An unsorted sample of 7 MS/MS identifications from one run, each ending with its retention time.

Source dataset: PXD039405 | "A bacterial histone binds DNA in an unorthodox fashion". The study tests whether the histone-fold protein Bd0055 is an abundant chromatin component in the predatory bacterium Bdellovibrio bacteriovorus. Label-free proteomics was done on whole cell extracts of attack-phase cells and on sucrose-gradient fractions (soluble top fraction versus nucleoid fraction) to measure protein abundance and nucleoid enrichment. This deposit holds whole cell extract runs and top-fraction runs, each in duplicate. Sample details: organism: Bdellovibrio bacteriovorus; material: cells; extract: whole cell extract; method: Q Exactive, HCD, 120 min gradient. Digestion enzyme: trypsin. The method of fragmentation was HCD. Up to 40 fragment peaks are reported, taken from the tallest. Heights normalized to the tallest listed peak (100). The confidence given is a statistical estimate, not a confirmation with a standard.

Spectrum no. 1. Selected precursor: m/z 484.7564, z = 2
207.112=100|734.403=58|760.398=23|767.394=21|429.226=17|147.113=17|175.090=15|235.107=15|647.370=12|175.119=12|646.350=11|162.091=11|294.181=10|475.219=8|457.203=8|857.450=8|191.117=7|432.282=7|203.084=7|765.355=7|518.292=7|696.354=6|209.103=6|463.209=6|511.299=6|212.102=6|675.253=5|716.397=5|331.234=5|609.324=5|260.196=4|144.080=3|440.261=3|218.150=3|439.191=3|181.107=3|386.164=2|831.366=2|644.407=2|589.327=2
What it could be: {"SFSSQTALK": "99%"}
Identified fragments:
207.112=100 (a2)|734.403=58 (y7)|760.398=23 (n/a)|767.394=21 (n/a)|429.226=17 (n/a)|147.113=17 (y1)|175.090=15 (n/a)|235.107=15 (b2)|647.370=12 (y6)|175.119=12 (n/a)|646.350=11 (n/a)|162.091=11 (n/a)|294.181=10 (n/a)|475.219=8 (n/a)|457.203=8 (n/a)|857.450=8 (n/a)|191.117=7 (n/a)|432.282=7 (y4)|203.084=7 (n/a)|765.355=7 (n/a)|518.292=7 (n/a)|696.354=6 (n/a)|209.103=6 (n/a)|463.209=6 (n/a)|511.299=6 (n/a)|212.102=6 (n/a)|675.253=5 (n/a)|716.397=5 (y7-18)|331.234=5 (y3)|609.324=5 (n/a)|260.196=4 (y2)|144.080=3 (n/a)|440.261=3 (n/a)|218.150=3 (n/a)|439.191=3 (n/a)|181.107=3 (n/a)|386.164=2 (n/a)|831.366=2 (n/a)|644.407=2 (n/a)|589.327=2 (n/a)
Retention time: 52.4 min

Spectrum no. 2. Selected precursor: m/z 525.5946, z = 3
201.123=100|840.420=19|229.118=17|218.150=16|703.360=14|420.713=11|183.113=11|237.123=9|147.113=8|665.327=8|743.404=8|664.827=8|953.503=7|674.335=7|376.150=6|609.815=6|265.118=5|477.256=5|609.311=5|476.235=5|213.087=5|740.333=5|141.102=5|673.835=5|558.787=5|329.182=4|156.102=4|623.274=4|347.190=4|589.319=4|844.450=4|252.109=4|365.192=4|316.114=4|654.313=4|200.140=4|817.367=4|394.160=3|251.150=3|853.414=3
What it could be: {"DLETYLHNIEEAK": "99%"}
Identified fragments:
201.123=100 (a2)|840.420=19 (y7)|229.118=17 (b2)|218.150=16 (y2)|703.360=14 (y6)|420.713=11 (y7^2)|183.113=11 (n/a)|237.123=9 (int(TY-28))|147.113=8 (y1)|665.327=8 (y11-18^2 13C)|743.404=8 (n/a)|664.827=8 (y11-18^2)|953.503=7 (y8)|674.335=7 (y11^2 13C)|376.150=6 (int(ETY-18))|609.815=6 (y10^2 13C)|265.118=5 (int(TY))|477.256=5 (y8^2)|609.311=5 (y10^2)|476.235=5 (y4)|213.087=5 (n/a)|740.333=5 (n/a)|141.102=5 (n/a)|673.835=5 (y11^2)|558.787=5 (y9^2)|329.182=4 (y3-18)|156.102=4 (n/a)|623.274=4 (n/a)|347.190=4 (y3)|589.319=4 (y5)|844.450=4 (n/a)|252.109=4 (int(HN))|365.192=4 (int(LHN))|316.114=4 (n/a)|654.313=4 (n/a)|200.140=4 (y2-18)|817.367=4 (n/a)|394.160=3 (int(ETY))|251.150=3 (int(LH))|853.414=3 (n/a)
Retention time: 120.7 min

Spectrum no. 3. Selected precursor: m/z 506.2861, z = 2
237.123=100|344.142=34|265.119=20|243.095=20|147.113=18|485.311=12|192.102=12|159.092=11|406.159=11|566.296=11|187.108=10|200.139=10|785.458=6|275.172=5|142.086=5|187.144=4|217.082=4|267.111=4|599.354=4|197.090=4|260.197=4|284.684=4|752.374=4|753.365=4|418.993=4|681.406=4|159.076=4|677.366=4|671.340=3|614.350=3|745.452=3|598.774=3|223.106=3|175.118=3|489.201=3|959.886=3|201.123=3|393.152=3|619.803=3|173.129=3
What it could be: {"HEVTVWIK": "95%"}
Identified fragments:
237.123=100 (n/a)|344.142=34 (n/a)|265.119=20 (n/a)|243.095=20 (n/a)|147.113=18 (y1)|485.311=12 (n/a)|192.102=12 (n/a)|159.092=11 (imm. W)|406.159=11 (n/a)|566.296=11 (b5)|187.108=10 (n/a)|200.139=10 (n/a)|785.458=6 (n/a)|275.172=5 (n/a)|142.086=5 (n/a)|187.144=4 (n/a)|217.082=4 (n/a)|267.111=4 (b2)|599.354=4 (n/a)|197.090=4 (n/a)|260.197=4 (y2)|284.684=4 (n/a)|752.374=4 (b6)|753.365=4 (n/a)|418.993=4 (n/a)|681.406=4 (n/a)|159.076=4 (n/a)|677.366=4 (n/a)|671.340=3 (n/a)|614.350=3 (n/a)|745.452=3 (y6)|598.774=3 (n/a)|223.106=3 (n/a)|175.118=3 (n/a)|489.201=3 (n/a)|959.886=3 (n/a)|201.123=3 (n/a)|393.152=3 (n/a)|619.803=3 (n/a)|173.129=3 (n/a)
Retention time: 64.0 min

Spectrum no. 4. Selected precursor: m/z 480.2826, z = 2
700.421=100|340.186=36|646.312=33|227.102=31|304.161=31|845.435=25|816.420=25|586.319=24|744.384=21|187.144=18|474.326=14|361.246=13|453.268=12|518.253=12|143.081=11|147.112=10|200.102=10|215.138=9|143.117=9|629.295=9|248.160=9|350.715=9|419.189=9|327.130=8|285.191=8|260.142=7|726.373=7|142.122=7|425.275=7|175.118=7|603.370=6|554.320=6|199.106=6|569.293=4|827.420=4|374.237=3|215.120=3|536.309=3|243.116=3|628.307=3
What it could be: {"MKPEILTK": "99%"}
Identified fragments:
700.421=100 (y6)|340.186=36 (int(PEI))|646.312=33 (n/a)|227.102=31 (n/a)|304.161=31 (n/a)|845.435=25 (n/a)|816.420=25 (n/a)|586.319=24 (n/a)|744.384=21 (n/a)|187.144=18 (n/a)|474.326=14 (y4)|361.246=13 (y3)|453.268=12 (int(PEIL))|518.253=12 (n/a)|143.081=11 (n/a)|147.112=10 (y1)|200.102=10 (n/a)|215.138=9 (n/a)|143.117=9 (n/a)|629.295=9 (n/a)|248.160=9 (y2)|350.715=9 (y6^2)|419.189=9 (n/a)|327.130=8 (n/a)|285.191=8 (n/a)|260.142=7 (b2)|726.373=7 (n/a)|142.122=7 (n/a)|425.275=7 (n/a)|175.118=7 (n/a)|603.370=6 (y5)|554.320=6 (int(PEILT))|199.106=6 (n/a)|569.293=4 (n/a)|827.420=4 (n/a)|374.237=3 (n/a)|215.120=3 (n/a)|536.309=3 (n/a)|243.116=3 (b2-17)|628.307=3 (n/a)
Likely co-fragmented peptide: AAGIQVDER [z=2] - b2 143.081, y1 175.118, b3 200.102, y2 304.161, y3 419.189, y4 518.253, y5 646.312, y7 816.420
Retention time: 49.5 min

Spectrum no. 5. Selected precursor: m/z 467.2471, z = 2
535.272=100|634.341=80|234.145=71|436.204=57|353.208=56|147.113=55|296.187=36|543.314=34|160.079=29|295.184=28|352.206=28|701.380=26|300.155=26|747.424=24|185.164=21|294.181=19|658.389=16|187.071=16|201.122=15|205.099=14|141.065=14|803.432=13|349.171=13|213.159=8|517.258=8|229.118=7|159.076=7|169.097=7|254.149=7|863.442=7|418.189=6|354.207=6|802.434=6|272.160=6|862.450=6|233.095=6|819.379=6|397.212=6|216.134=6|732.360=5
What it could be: {"ADIVVSDSK": "99%"}
Identified fragments:
535.272=100 (y5)|634.341=80 (y6)|234.145=71 (y2)|436.204=57 (y4)|353.208=56 (n/a)|147.113=55 (y1)|296.187=36 (n/a)|543.314=34 (n/a)|160.079=29 (n/a)|295.184=28 (n/a)|352.206=28 (n/a)|701.380=26 (n/a)|300.155=26 (b3)|747.424=24 (y7)|185.164=21 (int(IV-28))|294.181=19 (n/a)|658.389=16 (n/a)|187.071=16 (b2)|201.122=15 (int(DI-28))|205.099=14 (n/a)|141.065=14 (n/a)|803.432=13 (n/a)|349.171=13 (y3)|213.159=8 (int(IV))|517.258=8 (y5-18)|229.118=7 (int(DI))|159.076=7 (a2)|169.097=7 (n/a)|254.149=7 (n/a)|863.442=7 (n/a)|418.189=6 (y4-18)|354.207=6 (n/a)|802.434=6 (n/a)|272.160=6 (a3)|862.450=6 (y8)|233.095=6 (n/a)|819.379=6 (n/a)|397.212=6 (n/a)|216.134=6 (y2-18)|732.360=5 (n/a)
Retention time: 48.5 min

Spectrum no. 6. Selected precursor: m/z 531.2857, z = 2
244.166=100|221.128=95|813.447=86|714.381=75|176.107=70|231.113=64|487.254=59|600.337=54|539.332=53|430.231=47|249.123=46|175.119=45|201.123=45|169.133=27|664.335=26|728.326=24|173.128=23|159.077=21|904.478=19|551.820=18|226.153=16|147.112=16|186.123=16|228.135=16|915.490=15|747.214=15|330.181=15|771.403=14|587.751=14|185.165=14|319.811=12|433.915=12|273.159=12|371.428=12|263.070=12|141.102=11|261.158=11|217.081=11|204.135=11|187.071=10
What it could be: {"FTVNLGGEPK": "99%"}
Identified fragments:
244.166=100 (y2)|221.128=95 (a2)|813.447=86 (y8)|714.381=75 (y7)|176.107=70 (n/a)|231.113=64 (b2-18)|487.254=59 (y5)|600.337=54 (y6)|539.332=53 (n/a)|430.231=47 (y4)|249.123=46 (b2)|175.119=45 (n/a)|201.123=45 (int(TV))|169.133=27 (n/a)|664.335=26 (n/a)|728.326=24 (n/a)|173.128=23 (int(TV-28))|159.077=21 (int(GE-28))|904.478=19 (n/a)|551.820=18 (n/a)|226.153=16 (n/a)|147.112=16 (y1)|186.123=16 (n/a)|228.135=16 (int(NL))|915.490=15 (n/a)|747.214=15 (n/a)|330.181=15 (b3-18)|771.403=14 (n/a)|587.751=14 (n/a)|185.165=14 (n/a)|319.811=12 (n/a)|433.915=12 (n/a)|273.159=12 (n/a)|371.428=12 (n/a)|263.070=12 (n/a)|141.102=11 (n/a)|261.158=11 (n/a)|217.081=11 (n/a)|204.135=11 (n/a)|187.071=10 (int(GE))
Retention time: 82.4 min

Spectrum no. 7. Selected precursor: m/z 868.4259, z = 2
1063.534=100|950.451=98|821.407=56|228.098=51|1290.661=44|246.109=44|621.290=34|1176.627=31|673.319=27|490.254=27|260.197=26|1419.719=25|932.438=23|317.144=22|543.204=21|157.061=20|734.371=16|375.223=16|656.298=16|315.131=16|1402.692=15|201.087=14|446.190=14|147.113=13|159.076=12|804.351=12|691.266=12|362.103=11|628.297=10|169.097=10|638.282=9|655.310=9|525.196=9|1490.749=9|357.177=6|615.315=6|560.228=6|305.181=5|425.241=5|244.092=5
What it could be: {"SSAAENLIESLMDDLK": "99%"}
Identified fragments:
1063.534=100 (y9)|950.451=98 (y8)|821.407=56 (y7)|228.098=51 (b3-18)|1290.661=44 (y11)|246.109=44 (b3)|621.290=34 (y5)|1176.627=31 (y10)|673.319=27 (b7)|490.254=27 (y4)|260.197=26 (y2)|1419.719=25 (y12)|932.438=23 (y8-18)|317.144=22 (b4)|543.204=21 (b6-17)|157.061=20 (b2-18)|734.371=16 (y6)|375.223=16 (y3)|656.298=16 (b7-17)|315.131=16 (int(AEN))|1402.692=15 (y12-17)|201.087=14 (int(AE))|446.190=14 (b5)|147.113=13 (y1)|159.076=12 (int(SA))|804.351=12 (n/a)|691.266=12 (n/a)|362.103=11 (int(MDD))|628.297=10 (n/a)|169.097=10 (n/a)|638.282=9 (n/a)|655.310=9 (b7-18)|525.196=9 (n/a)|1490.749=9 (y13)|357.177=6 (int(ENL))|615.315=6 (n/a)|560.228=6 (b6)|305.181=5 (n/a)|425.241=5 (n/a)|244.092=5 (int(EN))
Retention time: 143.9 min